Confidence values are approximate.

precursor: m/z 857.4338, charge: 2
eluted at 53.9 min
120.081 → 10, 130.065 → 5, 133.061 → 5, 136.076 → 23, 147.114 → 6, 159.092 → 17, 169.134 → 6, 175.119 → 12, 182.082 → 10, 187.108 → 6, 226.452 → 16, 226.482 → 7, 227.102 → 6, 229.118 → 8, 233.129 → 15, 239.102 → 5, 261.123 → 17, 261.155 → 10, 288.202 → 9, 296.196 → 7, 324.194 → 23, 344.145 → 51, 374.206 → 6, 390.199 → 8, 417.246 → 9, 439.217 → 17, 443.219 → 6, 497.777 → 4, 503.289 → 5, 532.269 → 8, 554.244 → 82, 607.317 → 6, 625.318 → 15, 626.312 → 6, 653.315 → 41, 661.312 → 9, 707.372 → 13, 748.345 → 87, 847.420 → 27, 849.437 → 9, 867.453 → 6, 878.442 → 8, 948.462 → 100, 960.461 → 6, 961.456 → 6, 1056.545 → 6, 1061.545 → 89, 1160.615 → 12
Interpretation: [Gln->pyro-Glu]-QVIDDVITVSEDEIR
Probability: 99%
Runners-up: -
Modifications: cyclisation to pyroglutamate on the N-terminus; Calculated monoisotopic mass: 1712.8469 Da; Mass error: +3.6 ppm; Matched intensity: 72%; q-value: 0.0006; Observed mass: 1712.853 Da
Annotated peaks:
120.081 → 10 = n/a, 130.065 → 5 = n/a, 133.061 → 5 = n/a, 136.076 → 23 = n/a, 147.114 → 6 = n/a, 159.092 → 17 = n/a, 169.134 → 6 = n/a, 175.119 → 12 = y1, 182.082 → 10 = n/a, 187.108 → 6 = internal-VS, 226.452 → 16 = n/a, 226.482 → 7 = n/a, 227.102 → 6 = n/a, 229.118 → 8 = internal-ID, 233.129 → 15 = n/a, 239.102 → 5 = n/a, 261.123 → 17 = n/a, 261.155 → 10 = n/a, 288.202 → 9 = y2, 296.196 → 7 = a3, 324.194 → 23 = b3, 344.145 → 51 = internal-IDD, 374.206 → 6 = n/a, 390.199 → 8 = n/a, 417.246 → 9 = y3, 439.217 → 17 = b4, 443.219 → 6 = n/a, 497.777 → 4 = n/a, 503.289 → 5 = n/a, 532.269 → 8 = y4, 554.244 → 82 = b5, 607.317 → 6 = n/a, 625.318 → 15 = a6, 626.312 → 6 = n/a, 653.315 → 41 = b6, 661.312 → 9 = y5, 707.372 → 13 = n/a, 748.345 → 87 = y6, 847.420 → 27 = y7, 849.437 → 9 = b8-H2O, 867.453 → 6 = b8, 878.442 → 8 = n/a, 948.462 → 100 = y8, 960.461 → 6 = n/a, 961.456 → 6 = n/a, 1056.545 → 6 = n/a, 1061.545 → 89 = y9, 1160.615 → 12 = y10

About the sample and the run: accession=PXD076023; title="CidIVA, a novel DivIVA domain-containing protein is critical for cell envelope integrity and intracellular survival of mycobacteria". The study examines the function of DivIVA-domain proteins of Mycobacterium smegmatis, here the interaction partners of Msm5083 in lipid biogenesis. Anti-FLAG immunoprecipitates from a strain expressing 3XFLAG-tagged Msm5083 and from a control strain carrying the empty 3XFLAG vector, both grown 12 h, were compared in four biological replicates each. Proteolytic enzyme: trypsin. Instrument used: orbitrap. Fragmentation used: HCD.